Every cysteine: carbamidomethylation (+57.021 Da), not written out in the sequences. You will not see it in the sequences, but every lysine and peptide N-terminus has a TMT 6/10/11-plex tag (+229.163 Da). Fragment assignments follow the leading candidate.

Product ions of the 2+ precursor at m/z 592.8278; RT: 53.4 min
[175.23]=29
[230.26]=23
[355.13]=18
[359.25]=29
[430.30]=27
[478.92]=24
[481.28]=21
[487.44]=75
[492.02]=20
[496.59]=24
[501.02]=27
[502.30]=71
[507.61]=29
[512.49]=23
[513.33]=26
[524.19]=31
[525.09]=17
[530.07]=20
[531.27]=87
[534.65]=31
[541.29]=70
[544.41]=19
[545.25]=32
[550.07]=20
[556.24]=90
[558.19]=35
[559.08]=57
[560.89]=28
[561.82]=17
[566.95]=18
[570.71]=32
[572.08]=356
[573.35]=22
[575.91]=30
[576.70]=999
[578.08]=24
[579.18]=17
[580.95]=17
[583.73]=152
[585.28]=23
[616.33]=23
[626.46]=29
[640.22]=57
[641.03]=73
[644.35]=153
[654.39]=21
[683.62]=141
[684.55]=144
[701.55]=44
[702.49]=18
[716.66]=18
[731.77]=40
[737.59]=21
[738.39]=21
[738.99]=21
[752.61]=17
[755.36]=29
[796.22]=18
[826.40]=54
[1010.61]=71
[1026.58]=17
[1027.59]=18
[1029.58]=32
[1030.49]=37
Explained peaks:
175.23,y1
359.25,b1
430.30,b2
513.33,b3-H2O
524.19,y5-NH3
531.27,b3
541.29,y5
583.73,precursor-H2O 2+
616.33,a4
644.35,b4
654.39,y6
755.36,y7
826.40,y8
1010.61,b8
Proposed sequence: EATLPPGDR
Estimated confidence: 98%
Modified residues: only the fixed ones | Precursor mass error: +0.9 ppm | Bond coverage: 5 of 8 | From protein: Uncharacterized protein (PAPYR_3497, A0ABQ8UMQ0) | Residues: 13-21 | Protein's organism: Paratrimastix pyriformis | Measured neutral mass: 1183.641 Da

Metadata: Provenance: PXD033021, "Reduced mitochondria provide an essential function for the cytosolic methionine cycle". The biological material was derived from Paratrimastix pyriformis. Sample conditions: material: cells; tmt channels: differential centrifugation subcellular fractions (LOPIT). Enzyme: trypsin. The instrument in this experiment was Orbitrap Fusion; ions were fragmented by CID. Low-resolution MS/MS; allow 0.5 m/z on fragment masses.